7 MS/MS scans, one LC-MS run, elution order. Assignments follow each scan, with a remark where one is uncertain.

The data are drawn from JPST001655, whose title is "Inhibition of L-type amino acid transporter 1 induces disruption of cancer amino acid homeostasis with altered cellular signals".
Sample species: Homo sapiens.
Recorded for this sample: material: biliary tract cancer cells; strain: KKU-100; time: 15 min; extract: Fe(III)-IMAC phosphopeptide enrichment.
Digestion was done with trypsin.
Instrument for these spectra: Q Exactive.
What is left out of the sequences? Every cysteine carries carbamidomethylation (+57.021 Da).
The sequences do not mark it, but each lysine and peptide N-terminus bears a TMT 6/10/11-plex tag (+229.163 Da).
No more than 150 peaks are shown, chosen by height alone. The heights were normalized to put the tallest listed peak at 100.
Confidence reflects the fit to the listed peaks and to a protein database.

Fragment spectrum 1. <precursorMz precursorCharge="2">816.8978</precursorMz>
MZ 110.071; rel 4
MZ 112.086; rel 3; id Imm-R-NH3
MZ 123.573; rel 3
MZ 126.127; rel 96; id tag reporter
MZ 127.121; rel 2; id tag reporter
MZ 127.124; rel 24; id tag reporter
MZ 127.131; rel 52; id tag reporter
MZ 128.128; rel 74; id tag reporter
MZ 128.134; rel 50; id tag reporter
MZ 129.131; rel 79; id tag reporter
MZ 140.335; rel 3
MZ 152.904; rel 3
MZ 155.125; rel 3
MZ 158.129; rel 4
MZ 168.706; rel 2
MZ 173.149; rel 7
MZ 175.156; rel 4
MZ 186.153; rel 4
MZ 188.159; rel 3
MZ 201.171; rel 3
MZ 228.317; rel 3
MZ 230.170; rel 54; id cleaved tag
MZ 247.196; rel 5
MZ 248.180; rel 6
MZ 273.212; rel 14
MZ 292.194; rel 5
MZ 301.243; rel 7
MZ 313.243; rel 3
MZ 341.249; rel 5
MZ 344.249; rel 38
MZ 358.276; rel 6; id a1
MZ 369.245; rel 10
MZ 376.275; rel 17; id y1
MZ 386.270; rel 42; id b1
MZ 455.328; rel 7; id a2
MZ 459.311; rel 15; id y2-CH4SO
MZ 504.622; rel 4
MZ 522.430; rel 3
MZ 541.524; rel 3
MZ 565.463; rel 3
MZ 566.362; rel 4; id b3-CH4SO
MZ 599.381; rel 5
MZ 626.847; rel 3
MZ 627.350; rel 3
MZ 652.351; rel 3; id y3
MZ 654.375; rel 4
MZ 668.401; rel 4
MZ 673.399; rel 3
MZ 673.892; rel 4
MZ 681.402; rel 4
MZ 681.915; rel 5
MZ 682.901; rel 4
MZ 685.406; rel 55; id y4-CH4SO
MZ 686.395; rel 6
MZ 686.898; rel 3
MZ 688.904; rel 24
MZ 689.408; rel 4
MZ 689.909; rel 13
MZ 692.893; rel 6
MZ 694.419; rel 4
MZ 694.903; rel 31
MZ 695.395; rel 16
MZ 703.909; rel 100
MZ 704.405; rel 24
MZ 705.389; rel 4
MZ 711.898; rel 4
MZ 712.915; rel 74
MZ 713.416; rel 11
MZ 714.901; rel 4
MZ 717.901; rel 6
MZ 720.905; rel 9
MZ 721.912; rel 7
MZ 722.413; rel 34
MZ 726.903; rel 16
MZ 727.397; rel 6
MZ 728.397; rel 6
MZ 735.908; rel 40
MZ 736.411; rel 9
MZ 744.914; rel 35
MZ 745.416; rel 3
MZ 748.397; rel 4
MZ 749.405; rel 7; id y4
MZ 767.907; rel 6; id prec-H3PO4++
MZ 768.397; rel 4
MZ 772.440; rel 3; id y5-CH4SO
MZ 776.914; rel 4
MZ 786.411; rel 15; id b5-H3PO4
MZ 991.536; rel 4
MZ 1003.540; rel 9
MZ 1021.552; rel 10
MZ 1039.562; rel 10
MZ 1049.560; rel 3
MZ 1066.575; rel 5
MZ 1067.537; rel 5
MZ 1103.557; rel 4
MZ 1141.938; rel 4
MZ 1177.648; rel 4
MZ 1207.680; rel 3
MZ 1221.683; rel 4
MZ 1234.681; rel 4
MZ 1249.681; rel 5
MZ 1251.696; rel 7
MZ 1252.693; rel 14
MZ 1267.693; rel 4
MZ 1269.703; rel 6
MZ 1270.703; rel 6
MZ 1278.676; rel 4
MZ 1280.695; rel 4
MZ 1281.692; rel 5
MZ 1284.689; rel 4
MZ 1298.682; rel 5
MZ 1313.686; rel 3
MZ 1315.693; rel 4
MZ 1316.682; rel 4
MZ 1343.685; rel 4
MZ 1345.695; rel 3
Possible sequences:
- RPM[Oxidation]S[Phospho]SPEM[Oxidation]K (prob. 0.50)
- RPM[Oxidation]SS[Phospho]PEM[Oxidation]K (prob. 0.40)
These differ only in where the modification sits.
Protein match: Host cell factor 1 (HCFC1, P51610)

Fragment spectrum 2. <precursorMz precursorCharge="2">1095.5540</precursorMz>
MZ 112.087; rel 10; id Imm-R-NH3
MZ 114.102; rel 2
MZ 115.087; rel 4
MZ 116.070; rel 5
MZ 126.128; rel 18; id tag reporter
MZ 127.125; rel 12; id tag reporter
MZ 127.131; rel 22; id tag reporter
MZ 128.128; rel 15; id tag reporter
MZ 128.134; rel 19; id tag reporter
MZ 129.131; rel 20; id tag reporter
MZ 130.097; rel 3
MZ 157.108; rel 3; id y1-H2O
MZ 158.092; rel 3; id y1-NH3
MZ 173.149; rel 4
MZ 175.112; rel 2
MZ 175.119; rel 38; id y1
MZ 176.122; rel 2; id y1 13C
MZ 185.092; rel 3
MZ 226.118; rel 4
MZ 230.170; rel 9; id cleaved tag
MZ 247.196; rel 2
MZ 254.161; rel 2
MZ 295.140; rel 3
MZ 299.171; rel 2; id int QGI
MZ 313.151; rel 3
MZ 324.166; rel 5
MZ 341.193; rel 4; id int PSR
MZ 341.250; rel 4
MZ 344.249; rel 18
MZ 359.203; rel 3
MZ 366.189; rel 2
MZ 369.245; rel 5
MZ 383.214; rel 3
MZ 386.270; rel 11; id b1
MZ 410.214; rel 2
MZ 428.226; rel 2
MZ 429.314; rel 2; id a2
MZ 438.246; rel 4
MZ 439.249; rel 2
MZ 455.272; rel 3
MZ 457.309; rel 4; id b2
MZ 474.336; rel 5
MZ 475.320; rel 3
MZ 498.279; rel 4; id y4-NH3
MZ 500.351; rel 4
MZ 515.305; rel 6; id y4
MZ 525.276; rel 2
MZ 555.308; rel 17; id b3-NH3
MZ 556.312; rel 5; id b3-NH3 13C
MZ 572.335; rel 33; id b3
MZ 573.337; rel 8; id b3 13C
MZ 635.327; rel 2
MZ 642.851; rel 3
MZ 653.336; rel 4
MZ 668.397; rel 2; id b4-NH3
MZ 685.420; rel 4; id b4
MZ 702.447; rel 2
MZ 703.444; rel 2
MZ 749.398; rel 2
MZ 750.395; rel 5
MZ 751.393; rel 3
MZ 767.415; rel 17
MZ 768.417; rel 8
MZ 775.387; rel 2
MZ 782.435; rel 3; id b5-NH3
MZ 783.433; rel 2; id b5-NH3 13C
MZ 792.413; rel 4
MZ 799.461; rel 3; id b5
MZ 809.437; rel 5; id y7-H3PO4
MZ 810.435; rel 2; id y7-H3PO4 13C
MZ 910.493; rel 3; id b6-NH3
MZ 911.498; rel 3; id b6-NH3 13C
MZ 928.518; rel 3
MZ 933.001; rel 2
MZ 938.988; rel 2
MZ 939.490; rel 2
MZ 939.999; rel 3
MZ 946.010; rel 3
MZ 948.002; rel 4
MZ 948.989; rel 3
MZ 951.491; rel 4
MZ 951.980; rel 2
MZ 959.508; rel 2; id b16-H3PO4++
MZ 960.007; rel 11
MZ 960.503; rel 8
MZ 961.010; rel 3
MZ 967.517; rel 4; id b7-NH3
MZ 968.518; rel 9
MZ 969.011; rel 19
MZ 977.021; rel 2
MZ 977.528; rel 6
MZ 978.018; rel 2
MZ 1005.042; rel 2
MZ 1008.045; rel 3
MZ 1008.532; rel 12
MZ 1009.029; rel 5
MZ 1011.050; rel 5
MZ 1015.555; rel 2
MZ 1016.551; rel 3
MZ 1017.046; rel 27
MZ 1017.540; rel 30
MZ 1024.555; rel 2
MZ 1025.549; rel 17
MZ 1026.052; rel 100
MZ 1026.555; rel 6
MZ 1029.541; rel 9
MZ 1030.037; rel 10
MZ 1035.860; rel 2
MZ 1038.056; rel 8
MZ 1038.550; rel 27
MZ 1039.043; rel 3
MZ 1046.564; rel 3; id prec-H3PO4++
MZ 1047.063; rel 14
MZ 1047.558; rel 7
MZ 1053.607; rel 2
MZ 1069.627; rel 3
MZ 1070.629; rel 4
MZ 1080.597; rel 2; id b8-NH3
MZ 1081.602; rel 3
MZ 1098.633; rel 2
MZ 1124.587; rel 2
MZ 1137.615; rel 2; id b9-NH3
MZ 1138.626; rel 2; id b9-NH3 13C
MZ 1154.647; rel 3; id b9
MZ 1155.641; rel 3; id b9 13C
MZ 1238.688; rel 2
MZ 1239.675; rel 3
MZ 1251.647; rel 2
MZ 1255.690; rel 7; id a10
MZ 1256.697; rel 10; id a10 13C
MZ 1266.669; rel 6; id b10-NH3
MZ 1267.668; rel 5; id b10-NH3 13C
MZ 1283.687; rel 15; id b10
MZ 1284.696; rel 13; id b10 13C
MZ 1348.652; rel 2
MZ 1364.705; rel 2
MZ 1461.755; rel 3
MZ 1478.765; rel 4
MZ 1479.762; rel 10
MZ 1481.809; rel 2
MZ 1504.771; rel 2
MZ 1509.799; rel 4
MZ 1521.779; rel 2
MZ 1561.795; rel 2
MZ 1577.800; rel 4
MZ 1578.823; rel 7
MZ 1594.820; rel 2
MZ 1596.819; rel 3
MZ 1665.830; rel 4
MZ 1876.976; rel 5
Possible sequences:
- RADLNQGIGEPQS[Phospho]PSRR (prob. 0.99)
Elemental formula: C84[13C]4H150N30[15N]O32P
Intensity explained: 37%
Protein match: EF-hand domain-containing protein D2 (EFHD2, Q96C19)

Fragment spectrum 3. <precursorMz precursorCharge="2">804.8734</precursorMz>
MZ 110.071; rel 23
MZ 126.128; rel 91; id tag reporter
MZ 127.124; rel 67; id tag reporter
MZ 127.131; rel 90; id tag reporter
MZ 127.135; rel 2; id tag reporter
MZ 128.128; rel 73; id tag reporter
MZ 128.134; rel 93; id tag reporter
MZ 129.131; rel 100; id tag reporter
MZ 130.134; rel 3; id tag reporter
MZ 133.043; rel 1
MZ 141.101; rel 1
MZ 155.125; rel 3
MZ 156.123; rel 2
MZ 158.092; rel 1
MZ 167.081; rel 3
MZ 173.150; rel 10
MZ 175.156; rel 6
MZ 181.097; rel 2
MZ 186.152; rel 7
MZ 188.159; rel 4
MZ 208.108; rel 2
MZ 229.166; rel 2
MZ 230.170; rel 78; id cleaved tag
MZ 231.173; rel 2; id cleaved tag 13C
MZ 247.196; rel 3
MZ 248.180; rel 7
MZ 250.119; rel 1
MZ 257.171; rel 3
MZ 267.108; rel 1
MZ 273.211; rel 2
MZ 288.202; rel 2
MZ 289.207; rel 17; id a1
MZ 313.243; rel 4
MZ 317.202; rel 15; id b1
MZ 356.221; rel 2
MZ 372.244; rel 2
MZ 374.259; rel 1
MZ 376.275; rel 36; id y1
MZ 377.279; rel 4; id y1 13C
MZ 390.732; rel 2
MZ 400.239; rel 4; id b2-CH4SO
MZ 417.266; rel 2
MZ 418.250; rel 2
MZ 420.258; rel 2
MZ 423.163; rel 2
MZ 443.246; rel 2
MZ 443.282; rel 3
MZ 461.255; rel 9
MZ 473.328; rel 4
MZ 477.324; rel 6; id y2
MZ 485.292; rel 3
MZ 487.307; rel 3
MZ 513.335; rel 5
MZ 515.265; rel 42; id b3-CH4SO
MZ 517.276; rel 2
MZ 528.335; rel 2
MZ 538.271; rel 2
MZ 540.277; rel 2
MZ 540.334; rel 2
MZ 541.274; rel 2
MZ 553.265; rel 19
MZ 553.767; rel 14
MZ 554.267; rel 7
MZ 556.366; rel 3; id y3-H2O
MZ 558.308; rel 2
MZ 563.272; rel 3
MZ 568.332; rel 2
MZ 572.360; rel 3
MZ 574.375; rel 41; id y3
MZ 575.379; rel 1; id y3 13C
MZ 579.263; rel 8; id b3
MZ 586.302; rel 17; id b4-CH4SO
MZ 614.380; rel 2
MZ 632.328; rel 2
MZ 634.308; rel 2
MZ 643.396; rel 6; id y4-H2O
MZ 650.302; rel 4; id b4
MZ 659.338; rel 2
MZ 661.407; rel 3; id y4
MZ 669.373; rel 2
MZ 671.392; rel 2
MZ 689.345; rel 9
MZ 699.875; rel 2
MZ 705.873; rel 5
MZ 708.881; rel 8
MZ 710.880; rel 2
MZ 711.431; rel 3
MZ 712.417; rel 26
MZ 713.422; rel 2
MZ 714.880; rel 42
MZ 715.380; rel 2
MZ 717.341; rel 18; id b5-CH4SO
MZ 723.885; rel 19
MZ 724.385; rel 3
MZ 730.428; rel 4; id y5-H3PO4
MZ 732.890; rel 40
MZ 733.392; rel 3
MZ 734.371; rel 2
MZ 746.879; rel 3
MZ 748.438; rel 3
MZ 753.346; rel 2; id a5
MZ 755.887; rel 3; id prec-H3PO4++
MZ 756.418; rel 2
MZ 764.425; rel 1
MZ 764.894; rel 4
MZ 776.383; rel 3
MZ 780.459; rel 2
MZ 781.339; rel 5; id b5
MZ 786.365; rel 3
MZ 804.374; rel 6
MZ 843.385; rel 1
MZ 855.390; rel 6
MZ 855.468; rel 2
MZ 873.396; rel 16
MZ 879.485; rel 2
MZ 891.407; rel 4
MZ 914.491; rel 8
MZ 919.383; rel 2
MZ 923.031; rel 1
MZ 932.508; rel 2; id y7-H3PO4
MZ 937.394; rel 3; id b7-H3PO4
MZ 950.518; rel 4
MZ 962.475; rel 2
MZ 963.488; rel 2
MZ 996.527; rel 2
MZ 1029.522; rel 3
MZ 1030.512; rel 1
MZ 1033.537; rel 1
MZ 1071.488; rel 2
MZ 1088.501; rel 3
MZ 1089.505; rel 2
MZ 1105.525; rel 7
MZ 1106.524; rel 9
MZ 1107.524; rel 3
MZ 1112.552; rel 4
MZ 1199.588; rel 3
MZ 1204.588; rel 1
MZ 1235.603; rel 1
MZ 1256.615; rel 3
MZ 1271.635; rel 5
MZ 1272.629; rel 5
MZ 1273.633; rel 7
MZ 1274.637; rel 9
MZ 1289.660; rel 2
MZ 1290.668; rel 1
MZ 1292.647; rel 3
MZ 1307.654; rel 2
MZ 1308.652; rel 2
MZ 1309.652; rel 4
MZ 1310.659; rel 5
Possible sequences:
- SM[Oxidation]DAMS[Phospho]SPTK (prob. 0.65)
- SM[Oxidation]DAMSS[Phospho]PTK (prob. 0.30)
These differ only in where the modification sits.
Protein match: Microtubule-actin cross-linking factor 1, isoforms 1/2/3/4/5 (MACF1, Q9UPN3)

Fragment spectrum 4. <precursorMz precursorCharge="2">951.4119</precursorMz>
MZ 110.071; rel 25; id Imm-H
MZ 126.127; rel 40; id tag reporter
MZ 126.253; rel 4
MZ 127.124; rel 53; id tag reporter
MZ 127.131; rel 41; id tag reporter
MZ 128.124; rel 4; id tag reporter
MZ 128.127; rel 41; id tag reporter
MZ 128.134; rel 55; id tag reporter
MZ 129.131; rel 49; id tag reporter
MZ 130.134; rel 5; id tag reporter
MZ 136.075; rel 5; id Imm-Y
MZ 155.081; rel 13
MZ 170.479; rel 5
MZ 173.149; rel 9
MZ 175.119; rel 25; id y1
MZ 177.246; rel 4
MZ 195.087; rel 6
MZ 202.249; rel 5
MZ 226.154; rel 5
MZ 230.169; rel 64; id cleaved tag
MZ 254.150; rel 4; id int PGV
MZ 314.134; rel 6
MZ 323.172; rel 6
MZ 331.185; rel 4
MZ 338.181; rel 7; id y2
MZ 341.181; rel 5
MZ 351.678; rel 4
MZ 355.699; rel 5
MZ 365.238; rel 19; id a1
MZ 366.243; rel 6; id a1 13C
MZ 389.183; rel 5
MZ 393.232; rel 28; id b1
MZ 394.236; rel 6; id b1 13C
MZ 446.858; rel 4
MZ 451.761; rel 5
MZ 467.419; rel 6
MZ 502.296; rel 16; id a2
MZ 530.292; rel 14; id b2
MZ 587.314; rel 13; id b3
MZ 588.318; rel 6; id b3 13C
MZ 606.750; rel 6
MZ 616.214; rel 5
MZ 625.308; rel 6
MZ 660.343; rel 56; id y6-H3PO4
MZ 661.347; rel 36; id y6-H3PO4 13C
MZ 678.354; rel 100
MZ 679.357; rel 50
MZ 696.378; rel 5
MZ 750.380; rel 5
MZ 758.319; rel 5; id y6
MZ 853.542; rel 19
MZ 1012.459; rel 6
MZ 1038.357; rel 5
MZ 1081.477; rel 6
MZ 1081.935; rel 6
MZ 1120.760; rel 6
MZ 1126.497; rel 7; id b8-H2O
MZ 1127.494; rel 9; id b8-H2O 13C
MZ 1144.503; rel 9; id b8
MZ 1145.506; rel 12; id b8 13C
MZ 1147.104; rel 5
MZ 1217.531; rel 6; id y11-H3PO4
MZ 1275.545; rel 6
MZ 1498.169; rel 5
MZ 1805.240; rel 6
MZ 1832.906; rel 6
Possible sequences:
- YHGHSMSDPGVS[Phospho]YR (prob. 0.65)
- YHGHSMS[Phospho]DPGVSYR (prob. 0.10)
- YHGHS[Phospho]MSDPGVSYR (prob. 0.10)
These differ only in where the modification sits.

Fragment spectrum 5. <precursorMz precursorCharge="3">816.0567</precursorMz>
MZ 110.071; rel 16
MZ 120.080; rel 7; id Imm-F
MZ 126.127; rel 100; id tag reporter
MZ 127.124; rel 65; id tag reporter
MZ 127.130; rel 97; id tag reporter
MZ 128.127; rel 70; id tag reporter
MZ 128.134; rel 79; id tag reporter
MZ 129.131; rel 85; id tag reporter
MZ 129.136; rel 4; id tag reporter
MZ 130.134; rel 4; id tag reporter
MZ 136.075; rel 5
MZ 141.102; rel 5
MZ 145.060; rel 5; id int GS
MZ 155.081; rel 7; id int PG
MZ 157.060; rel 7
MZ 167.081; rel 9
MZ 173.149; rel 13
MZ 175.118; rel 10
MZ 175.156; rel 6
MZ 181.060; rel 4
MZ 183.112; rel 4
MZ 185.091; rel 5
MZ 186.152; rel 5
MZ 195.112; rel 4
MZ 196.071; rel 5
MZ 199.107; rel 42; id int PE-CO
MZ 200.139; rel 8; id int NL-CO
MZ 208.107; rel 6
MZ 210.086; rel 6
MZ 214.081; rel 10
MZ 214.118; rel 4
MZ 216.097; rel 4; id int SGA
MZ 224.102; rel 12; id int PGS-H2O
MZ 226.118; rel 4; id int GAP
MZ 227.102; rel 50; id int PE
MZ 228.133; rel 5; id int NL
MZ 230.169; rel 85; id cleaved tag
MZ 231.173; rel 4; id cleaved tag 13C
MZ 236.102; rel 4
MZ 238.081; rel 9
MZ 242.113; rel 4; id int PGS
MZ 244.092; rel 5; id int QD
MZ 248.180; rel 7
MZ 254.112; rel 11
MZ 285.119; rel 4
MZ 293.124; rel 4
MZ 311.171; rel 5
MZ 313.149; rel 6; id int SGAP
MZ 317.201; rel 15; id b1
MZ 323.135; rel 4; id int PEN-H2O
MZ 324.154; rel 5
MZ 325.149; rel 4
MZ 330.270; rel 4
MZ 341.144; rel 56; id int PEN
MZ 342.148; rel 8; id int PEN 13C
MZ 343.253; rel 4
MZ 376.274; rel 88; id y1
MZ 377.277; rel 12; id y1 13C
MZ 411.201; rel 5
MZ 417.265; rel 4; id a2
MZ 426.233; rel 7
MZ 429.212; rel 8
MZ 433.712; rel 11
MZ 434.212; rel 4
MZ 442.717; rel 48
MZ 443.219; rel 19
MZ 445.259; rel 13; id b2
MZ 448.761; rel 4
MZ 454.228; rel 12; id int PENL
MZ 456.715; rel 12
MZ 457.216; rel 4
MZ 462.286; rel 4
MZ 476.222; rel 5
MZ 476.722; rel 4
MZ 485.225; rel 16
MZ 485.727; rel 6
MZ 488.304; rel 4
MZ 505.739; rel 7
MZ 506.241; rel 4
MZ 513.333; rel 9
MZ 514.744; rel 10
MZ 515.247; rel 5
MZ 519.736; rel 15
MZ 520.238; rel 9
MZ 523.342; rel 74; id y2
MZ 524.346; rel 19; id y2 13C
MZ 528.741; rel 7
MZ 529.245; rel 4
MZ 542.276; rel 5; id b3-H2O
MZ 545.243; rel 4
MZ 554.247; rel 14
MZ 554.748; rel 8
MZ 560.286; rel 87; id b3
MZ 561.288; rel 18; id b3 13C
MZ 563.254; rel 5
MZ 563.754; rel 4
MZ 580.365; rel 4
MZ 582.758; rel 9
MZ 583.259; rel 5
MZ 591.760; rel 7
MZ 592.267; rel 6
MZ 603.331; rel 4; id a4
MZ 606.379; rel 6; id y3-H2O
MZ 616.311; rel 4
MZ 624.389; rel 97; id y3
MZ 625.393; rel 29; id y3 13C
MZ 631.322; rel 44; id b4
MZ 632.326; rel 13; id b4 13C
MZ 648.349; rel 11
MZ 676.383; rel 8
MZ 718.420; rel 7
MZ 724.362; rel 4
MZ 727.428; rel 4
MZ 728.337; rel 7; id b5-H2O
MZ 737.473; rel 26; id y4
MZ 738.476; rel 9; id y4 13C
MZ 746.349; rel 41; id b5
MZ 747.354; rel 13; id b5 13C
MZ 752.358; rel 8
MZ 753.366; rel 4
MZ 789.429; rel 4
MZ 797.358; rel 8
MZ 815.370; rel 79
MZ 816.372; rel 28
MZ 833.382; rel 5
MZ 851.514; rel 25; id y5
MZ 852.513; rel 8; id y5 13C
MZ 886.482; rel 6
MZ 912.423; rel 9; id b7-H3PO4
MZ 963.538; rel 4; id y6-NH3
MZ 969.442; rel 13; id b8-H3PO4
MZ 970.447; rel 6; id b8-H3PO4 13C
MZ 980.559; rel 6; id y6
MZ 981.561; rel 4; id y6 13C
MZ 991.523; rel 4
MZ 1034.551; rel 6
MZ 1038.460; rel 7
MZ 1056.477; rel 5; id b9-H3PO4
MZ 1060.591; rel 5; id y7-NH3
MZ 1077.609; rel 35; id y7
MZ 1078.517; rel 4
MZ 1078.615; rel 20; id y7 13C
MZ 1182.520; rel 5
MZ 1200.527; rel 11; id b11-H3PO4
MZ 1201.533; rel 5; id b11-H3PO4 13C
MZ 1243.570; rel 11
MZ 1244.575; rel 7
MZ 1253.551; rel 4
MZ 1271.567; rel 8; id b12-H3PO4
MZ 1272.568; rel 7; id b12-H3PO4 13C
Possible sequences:
- SQDADS[Phospho]PGSSGAPENLTFK (prob. 0.99)
Elemental formula: C95[13C]8H163N24[15N]2O40P
Intensity explained: 70%
Protein match: Afadin (AFDN, P55196)

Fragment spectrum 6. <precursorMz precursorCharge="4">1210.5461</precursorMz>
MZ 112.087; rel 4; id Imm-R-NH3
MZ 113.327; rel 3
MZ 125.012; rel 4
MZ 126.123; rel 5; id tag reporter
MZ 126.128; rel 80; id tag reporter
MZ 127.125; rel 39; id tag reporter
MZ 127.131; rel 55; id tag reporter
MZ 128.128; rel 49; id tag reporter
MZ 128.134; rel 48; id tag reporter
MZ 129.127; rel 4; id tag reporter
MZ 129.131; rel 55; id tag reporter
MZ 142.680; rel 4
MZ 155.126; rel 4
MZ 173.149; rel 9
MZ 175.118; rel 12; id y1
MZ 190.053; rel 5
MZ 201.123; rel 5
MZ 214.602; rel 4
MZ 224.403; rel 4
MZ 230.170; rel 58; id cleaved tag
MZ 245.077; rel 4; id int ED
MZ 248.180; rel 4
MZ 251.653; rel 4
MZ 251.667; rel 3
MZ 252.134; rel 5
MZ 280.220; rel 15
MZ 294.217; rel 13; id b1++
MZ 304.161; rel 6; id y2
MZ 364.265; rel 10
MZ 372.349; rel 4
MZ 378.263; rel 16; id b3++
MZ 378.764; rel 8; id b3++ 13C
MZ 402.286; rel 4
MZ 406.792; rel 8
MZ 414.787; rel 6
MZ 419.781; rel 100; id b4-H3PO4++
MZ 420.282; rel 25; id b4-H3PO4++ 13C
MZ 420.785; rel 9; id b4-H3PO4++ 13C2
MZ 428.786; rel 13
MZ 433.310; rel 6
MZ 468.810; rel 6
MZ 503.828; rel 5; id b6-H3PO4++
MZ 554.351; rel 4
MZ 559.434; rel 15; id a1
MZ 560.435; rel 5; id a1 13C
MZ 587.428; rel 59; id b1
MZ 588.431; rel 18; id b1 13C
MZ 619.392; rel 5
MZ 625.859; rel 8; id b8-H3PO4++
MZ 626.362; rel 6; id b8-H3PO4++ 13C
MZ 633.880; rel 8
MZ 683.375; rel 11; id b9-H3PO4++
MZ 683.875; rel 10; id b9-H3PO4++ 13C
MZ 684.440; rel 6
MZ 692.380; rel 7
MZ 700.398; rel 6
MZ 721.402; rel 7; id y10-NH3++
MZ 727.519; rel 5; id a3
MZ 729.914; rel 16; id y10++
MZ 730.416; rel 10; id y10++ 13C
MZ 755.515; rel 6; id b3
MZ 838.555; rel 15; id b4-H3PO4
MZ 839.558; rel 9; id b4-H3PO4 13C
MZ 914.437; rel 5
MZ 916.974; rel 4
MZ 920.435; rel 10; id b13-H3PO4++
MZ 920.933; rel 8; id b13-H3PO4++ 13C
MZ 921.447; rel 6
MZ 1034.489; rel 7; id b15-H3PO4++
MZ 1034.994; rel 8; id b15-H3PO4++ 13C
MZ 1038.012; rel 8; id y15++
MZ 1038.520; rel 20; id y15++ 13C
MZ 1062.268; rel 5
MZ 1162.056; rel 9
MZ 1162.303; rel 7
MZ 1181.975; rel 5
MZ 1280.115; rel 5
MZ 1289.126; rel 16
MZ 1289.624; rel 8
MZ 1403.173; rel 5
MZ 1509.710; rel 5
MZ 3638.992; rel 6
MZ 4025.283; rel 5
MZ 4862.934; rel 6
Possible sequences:
- KPAT[Phospho]PAEDDEDDDIDLFGS[Phospho]DNEEEDKEAAQLREER (prob. 0.90)
Elemental formula: C187[13C]12H313N48[15N]3O84P2
Intensity explained: 76%
Protein match: Elongation factor 1-delta (EEF1D, P29692)

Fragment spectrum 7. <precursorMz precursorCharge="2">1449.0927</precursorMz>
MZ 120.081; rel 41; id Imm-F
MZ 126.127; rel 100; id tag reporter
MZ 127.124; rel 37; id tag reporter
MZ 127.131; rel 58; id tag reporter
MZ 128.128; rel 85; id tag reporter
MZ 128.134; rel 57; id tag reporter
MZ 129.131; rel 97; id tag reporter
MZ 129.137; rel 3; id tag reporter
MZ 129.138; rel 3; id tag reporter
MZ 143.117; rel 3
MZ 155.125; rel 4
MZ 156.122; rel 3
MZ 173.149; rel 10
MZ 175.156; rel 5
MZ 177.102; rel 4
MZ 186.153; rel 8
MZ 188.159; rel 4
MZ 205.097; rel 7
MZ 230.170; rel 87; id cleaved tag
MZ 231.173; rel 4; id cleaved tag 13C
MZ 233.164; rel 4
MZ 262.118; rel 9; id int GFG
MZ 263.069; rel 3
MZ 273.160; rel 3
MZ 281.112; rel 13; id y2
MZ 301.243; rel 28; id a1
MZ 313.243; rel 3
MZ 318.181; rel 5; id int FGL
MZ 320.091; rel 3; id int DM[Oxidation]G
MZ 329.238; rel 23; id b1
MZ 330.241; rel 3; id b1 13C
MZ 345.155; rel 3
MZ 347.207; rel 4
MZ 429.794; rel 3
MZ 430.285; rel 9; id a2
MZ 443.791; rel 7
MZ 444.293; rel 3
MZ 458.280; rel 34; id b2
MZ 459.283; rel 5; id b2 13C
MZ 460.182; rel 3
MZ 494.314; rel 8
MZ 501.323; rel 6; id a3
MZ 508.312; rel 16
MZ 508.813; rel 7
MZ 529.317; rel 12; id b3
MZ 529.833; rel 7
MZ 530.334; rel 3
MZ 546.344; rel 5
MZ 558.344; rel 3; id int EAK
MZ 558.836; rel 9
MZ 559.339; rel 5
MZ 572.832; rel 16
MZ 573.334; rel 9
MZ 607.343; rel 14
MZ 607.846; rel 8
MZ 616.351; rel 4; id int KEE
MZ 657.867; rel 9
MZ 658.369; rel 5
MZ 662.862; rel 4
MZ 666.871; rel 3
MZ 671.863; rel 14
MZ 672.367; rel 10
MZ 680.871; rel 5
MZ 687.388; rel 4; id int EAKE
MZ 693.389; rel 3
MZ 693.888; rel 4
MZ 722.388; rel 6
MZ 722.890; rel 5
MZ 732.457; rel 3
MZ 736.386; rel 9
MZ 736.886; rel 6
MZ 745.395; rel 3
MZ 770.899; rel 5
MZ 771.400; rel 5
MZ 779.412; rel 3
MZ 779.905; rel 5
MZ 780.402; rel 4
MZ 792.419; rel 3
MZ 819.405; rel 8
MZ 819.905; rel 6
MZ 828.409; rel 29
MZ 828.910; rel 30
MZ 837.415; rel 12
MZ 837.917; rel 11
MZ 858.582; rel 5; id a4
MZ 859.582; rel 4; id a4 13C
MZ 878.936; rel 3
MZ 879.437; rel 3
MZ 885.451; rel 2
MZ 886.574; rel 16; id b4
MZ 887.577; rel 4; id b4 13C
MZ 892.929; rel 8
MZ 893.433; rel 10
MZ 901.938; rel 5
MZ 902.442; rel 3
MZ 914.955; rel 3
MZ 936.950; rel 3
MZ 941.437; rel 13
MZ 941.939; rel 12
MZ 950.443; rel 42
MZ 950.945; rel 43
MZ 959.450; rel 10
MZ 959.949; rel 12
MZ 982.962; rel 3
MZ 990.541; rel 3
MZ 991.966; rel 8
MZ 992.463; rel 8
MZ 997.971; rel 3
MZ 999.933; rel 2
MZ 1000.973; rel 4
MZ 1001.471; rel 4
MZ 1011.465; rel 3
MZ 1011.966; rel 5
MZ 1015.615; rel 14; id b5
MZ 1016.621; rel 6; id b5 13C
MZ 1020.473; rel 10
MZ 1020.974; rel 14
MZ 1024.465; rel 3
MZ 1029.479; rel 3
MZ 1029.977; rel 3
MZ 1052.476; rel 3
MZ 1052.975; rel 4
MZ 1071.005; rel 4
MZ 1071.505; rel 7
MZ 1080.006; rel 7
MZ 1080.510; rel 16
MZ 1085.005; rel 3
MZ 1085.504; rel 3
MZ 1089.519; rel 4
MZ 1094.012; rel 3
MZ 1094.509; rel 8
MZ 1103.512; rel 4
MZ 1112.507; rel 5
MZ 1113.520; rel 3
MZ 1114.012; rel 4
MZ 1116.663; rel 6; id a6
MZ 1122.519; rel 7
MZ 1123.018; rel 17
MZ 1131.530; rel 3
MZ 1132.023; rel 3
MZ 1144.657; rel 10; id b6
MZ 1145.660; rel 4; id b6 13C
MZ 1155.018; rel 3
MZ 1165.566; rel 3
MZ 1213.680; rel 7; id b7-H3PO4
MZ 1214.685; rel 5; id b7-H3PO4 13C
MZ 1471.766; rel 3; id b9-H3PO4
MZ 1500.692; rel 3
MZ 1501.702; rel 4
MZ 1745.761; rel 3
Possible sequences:
- VEAKEES[Phospho]EES[Phospho]DEDM[Oxidation]GFGLFD (prob. 0.90)
Elemental formula: C111[13C]8H181N23[15N]2O52P2S
Intensity explained: 51%